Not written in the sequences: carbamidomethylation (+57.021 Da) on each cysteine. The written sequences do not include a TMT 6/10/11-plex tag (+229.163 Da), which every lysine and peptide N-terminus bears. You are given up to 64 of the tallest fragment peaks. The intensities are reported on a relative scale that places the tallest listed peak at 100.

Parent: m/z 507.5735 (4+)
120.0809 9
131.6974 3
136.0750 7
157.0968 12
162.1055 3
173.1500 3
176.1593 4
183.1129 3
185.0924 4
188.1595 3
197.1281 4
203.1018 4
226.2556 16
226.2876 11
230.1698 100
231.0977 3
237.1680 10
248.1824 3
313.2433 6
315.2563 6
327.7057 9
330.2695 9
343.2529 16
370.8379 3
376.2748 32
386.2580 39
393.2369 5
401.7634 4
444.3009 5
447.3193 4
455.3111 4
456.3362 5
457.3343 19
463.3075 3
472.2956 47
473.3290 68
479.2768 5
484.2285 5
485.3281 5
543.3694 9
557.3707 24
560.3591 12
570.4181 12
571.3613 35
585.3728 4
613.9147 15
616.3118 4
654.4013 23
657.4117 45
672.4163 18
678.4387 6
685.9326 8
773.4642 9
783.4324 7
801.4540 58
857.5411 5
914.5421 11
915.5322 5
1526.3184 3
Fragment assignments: whole tag = 230.1698; y(2)+ = 473.3290; b(5)+ = 801.4540; b(2)+ = 472.2956; y(4)+ = 657.4117; b(3)+ = 571.3613; y(1)+ = 376.2748; y(6)++ = 557.3707; b(4)-H2O+ = 654.4013; int. VK = 457.3343; b(4)+ = 672.4163; b(1)+ = 343.2529; y(7)++ = 613.9147; int. IVK = 570.4181; y(3)+ = 560.3591; int. PS-CO = 157.0968; b(6)+ = 914.5421; y(2)++ = 237.1680; a(5)+ = 773.4642; a(3)+ = 543.3694; b(8)++ = 685.9326; b(5)-H2O+ = 783.4324; y(8)++ = 678.4387; a(1)+ = 315.2563; a(2)+ = 444.3009; int. TE-CO = 203.1018; int. PS = 185.0924; int. TE = 231.0977
Ranked matches:
1) LEVTEIVKPSPK (confidence 0.99)
Calculated monoisotopic mass: 2026.2647 Da; Precursor mass error: +0.1 ppm; Share of listed intensity explained: 76%; Observed mass: 2026.265 Da; Residues the ladder does not order: V7-K8

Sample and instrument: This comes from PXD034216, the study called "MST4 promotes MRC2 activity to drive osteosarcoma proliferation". Sample species: Homo sapiens. Experimental condition: strain: SaOS-2; material: osteosarcoma cells; tmt mix: MST4 overexpression and empty vector control, three replicates each. enzyme=trypsin. Peptides were fragmented with HCD and the spectra were recorded on Orbitrap Fusion.